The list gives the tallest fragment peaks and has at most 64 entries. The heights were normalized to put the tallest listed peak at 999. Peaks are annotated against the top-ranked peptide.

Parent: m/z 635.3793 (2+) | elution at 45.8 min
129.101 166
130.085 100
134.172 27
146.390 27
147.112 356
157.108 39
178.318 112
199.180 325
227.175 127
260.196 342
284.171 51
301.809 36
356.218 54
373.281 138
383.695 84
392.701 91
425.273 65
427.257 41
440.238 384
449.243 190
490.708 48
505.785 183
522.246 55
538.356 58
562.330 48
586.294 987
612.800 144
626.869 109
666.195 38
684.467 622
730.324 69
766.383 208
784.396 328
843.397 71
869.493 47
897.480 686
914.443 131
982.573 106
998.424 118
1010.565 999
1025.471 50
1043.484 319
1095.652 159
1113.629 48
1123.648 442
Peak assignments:
147.112,y1
260.196,y2
373.281,y3
684.467,y6
586.294,b5
784.396,b7
392.701,b7^2
897.480,b8
449.243,b8^2
1010.565,b9
505.785,b9^2
1123.648,b10
562.330,b10^2
129.101,y1-H2O
130.085,y1-NH3
869.493,y8-NH3
766.383,b7-H2O
383.695,b7-H2O^2
440.238,b8-H2O^2
982.573,a9
1095.652,a10
626.869,prec-NH3^2
199.180,int. LL-CO
227.175,int. LL
425.273,int. PTLL
Candidate sequences:
* RQVSDPTLLIK, 0.99
Calculated mass: 1268.7452 Da
Precursor mass error: -0.9 ppm
Matched intensity: 83%
Bonds covered: 5 of 10
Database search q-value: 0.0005
Measured neutral mass: 1268.744 Da
Stretches of unproven order: R1-D5, P6-T7

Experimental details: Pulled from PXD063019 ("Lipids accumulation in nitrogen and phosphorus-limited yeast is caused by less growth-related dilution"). Organisms in this study: Yarrowia lipolytica and Rhodotorula toruloides. The sample: strain: IFO0880; material: cells; method: label-free data-dependent acquisition, Orbitrap Fusion Lumos. Enzyme: trypsin. Fragmentation mode: HCD.